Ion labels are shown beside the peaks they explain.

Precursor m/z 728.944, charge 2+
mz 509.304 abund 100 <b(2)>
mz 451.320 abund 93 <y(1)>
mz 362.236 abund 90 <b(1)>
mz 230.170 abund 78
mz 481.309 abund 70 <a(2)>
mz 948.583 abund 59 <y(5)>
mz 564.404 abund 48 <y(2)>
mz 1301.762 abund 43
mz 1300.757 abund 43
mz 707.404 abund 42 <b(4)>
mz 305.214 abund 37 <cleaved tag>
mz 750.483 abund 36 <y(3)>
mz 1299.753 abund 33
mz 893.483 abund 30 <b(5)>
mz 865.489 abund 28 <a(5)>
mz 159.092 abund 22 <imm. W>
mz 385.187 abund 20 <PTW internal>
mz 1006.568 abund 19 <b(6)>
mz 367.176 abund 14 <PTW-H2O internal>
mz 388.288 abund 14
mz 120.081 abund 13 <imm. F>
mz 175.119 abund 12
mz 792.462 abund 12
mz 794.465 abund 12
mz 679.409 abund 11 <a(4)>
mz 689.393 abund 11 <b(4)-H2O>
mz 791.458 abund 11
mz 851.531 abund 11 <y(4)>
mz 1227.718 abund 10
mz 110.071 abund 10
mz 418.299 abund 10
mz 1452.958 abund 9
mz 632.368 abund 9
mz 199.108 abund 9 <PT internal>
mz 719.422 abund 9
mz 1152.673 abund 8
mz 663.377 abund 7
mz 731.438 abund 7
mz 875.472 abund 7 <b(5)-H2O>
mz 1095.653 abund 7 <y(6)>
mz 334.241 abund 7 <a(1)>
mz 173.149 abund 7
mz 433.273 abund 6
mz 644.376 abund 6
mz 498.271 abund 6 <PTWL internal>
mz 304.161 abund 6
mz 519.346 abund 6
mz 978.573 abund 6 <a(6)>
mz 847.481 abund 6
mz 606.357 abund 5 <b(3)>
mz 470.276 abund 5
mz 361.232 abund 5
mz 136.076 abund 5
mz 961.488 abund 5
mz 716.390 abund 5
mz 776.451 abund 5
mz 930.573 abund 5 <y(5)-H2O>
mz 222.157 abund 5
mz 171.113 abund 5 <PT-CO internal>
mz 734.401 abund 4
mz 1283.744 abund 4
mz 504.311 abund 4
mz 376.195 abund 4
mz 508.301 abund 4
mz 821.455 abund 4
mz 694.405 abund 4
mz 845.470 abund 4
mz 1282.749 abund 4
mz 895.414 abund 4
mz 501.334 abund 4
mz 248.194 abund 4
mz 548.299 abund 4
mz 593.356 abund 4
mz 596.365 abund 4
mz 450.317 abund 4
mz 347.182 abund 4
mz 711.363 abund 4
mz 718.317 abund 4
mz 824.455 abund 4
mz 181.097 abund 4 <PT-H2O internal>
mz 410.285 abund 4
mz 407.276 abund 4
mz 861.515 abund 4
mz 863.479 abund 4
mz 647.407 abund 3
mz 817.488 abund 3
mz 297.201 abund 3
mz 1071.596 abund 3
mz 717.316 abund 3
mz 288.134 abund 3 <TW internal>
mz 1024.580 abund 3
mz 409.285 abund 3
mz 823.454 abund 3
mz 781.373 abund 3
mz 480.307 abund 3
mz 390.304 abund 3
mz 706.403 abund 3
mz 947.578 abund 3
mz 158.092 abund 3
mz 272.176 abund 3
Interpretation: [+304.2071]-GFPTWLK[+304.2071] [0.99]
Modified residues: a TMTpro tag on the N-terminus and a TMTpro tag on K7 | Calculated mass: 1455.8735 Da | Intensity explained: 60% | Bond coverage: 6 of 6 | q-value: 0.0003 | Organism: Homo sapiens | Observed mass: 1455.873 Da
Probable co-eluting peptide: [+304.2071]-NEVSLVAEGFLPEDGSGR (3+, m/z 727.38): 175.119 (y(1)); 376.195 (y(4)); 548.299 (b(2)); 717.316 (y(7)); 734.401 (b(4)); 847.481 (b(5))

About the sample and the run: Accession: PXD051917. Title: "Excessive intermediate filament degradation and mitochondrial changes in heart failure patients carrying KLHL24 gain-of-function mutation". Sample: Homo sapiens. Peptides were generated by digestion with trypsin. Precursors were fragmented using HCD; instrument: Orbitrap Exploris 480.